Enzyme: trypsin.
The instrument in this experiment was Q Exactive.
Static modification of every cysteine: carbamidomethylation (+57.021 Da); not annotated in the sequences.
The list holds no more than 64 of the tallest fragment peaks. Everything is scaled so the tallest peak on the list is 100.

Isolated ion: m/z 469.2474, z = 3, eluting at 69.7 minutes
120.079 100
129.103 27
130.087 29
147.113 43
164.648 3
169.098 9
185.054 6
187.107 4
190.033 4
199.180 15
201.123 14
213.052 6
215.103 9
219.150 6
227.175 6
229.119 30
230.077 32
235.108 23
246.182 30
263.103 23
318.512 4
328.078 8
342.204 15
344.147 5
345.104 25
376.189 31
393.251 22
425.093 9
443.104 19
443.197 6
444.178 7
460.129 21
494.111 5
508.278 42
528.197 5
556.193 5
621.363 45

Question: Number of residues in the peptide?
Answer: Residue count: 12.

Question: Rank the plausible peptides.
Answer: VDNDDLLIDFVK [0.99]

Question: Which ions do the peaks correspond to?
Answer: 129.103 y1-18, 130.087 y1-17, 147.113 y1, 187.107 a2, 199.180 int(LL-28), 201.123 int(DL-28), 215.103 b2, 227.175 int(LL), 229.119 int(DL), 230.077 int(DN), 235.108 int(DF-28), 246.182 y2, 263.103 int(DF), 342.204 int(DLL), 344.147 int(DDL), 345.104 int(DND), 376.189 int(IDF), 393.251 y3, 444.178 b4, 460.129 int(DNDD), 508.278 y4, 621.363 y5